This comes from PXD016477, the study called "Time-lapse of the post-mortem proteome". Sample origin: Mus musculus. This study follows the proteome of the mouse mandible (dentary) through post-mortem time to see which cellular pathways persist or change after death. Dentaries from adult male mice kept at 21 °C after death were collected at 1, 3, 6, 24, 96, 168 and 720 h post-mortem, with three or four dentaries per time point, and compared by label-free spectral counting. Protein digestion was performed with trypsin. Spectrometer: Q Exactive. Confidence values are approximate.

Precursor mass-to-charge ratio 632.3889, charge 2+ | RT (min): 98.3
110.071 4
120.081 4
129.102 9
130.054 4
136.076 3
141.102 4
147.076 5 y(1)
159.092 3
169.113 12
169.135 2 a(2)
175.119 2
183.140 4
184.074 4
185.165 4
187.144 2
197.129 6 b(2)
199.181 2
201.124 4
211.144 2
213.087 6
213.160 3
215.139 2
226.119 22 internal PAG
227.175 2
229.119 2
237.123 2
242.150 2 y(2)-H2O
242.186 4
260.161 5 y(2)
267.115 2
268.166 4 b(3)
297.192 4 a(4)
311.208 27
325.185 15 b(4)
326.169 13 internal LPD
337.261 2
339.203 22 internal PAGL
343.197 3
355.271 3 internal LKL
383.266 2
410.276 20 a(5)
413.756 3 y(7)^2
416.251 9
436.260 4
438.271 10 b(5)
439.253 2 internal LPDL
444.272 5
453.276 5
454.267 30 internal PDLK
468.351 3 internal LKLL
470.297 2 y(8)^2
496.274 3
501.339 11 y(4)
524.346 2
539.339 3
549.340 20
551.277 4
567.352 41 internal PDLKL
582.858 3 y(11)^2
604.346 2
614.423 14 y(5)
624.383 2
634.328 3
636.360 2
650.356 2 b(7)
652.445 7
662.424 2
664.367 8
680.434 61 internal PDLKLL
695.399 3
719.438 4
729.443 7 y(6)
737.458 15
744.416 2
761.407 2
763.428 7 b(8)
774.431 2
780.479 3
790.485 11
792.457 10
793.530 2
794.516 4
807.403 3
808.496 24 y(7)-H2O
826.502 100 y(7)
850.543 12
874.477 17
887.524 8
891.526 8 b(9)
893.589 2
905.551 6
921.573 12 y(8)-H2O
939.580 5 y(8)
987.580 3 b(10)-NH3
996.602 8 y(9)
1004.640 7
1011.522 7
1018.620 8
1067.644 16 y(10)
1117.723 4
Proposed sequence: VPAGLPDLKLLQ [99%]
Chemical formula: C59H102N14O16 | Theoretical neutral mass: 1262.7598 Da | Precursor mass error: +2.7 ppm | Intensity explained: 60% | Bond coverage: 11 of 11 | Protein match: Biglycan (Bgn, P28653) | Organism: Mus musculus | Residues whose order the peaks leave open: none